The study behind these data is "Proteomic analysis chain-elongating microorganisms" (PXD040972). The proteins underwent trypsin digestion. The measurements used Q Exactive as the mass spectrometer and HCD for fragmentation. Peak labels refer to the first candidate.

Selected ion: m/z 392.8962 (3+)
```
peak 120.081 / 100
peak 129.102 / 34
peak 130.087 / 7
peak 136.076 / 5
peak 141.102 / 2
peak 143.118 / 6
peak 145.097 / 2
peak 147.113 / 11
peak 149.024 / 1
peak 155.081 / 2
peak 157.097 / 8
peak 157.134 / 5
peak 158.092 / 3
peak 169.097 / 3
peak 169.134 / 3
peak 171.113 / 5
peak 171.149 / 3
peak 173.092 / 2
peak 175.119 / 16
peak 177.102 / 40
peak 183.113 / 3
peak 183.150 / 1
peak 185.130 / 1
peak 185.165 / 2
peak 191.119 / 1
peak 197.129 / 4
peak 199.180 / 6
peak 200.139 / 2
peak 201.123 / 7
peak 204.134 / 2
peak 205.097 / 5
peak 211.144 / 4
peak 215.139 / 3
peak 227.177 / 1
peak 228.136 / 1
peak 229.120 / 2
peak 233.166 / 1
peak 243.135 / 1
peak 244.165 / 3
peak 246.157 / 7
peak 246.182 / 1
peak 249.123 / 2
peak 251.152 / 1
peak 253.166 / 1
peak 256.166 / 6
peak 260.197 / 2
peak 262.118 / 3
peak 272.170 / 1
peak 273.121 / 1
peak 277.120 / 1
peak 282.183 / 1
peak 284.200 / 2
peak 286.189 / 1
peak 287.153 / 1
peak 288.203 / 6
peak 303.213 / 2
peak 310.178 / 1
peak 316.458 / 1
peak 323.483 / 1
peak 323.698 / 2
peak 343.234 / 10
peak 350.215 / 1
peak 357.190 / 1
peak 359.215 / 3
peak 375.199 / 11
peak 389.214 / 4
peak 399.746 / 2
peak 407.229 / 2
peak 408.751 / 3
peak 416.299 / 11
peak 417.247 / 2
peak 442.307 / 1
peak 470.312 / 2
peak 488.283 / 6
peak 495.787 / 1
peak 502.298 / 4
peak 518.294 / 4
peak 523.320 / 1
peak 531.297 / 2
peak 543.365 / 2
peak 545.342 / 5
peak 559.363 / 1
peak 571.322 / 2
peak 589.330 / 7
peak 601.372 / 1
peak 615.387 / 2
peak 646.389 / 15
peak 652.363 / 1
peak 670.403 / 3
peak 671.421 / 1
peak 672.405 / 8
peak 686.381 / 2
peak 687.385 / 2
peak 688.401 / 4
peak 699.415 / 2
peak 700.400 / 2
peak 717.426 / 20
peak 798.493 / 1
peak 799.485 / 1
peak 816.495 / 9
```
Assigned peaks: [(147.11, "y1 +K"), (303.21, "y2 +R"), (416.30, "y3 +I"), (545.34, "y4 +E"), (646.39, "y5 +T"), (323.70, "y5²⁺"), (717.43, "y6 +A"), (359.22, "y6²⁺"), (816.50, "y7 +V"), (408.75, "y7²⁺"), (205.10, "b2 +GF"), (262.12, "b3 +G"), (531.30, "b6 +VVA"), (129.10, "y1-H2O"), (130.09, "y1-NH3"), (286.19, "y2-NH3"), (200.14, "y3-NH3²⁺"), (699.42, "y6-H2O"), (700.40, "y6-NH3"), (350.22, "y6-H2O²⁺"), (399.75, "y7-H2O²⁺"), (177.10, "a2"), (143.12, "int(VA-CO)"), (145.10, "int(AT-CO)"), (155.08, "int(AT-H2O)"), (157.10, "int(GV)"), (171.11, "int(VA)"), (173.09, "int(AT)"), (215.14, "int(EI-CO)"), (243.14, "int(EI)"), (256.17, "int(GVV)"), (120.08, "imm. F")]
Top candidate: GFGVVATEIRK
Estimated confidence: high, 99%
Alternative assignments: none
PTMs: none
Error: +0.4 ppm
Intensity explained: 61%
Backbone bonds with an ion: 9 of 10
Precursor neutral mass: 1175.667 Da
Residues the ladder does not order: G1-F2